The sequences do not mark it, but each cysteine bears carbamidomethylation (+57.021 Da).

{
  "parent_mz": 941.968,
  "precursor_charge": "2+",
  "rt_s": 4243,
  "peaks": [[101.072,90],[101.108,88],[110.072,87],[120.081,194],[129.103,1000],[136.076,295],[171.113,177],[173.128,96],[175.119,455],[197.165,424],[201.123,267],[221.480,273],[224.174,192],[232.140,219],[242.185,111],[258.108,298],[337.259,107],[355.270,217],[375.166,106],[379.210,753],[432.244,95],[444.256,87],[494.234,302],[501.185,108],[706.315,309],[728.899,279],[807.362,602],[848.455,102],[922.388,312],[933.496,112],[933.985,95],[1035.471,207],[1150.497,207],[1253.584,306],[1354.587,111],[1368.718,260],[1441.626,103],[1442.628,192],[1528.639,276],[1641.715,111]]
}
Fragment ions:
- a1, 101.108
- Imm-F, 120.081
- LS-CO internal, 173.128
- y1, 175.119
- LS internal, 201.123
- b2-H2O, 224.174
- y2, 232.140
- b2, 242.185
- b3-H2O, 337.259
- b3, 355.270
- y3, 379.210
- y4, 494.234
- y6, 706.315
- y7, 807.362
- b8, 848.455
- y8, 922.388
- y9, 1035.471
- y10, 1150.497
- y12, 1354.587
- y13, 1441.626
- y14, 1528.639
Rank 1: KLLSSGFDIDTPDDFGR
Assignment confidence: near certain, 99%
Elemental formula: C83H127N21O29 | Calculated mass: 1881.9109 Da | Explained intensity: 54% | Cleavages seen: 13 of 16 | Organism: Homo sapiens | Neutral mass: 1881.921 Da

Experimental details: In terms of species, the sample is from Homo sapiens. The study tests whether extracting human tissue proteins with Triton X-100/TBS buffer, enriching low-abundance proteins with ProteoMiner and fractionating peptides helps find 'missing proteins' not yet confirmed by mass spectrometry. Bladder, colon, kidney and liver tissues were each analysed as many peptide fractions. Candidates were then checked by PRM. Sample conditions: material: colon tissue; method: LC-MS/MS, Q Exactive HF. The digest was prepared with trypsin. The fragments were produced by HCD.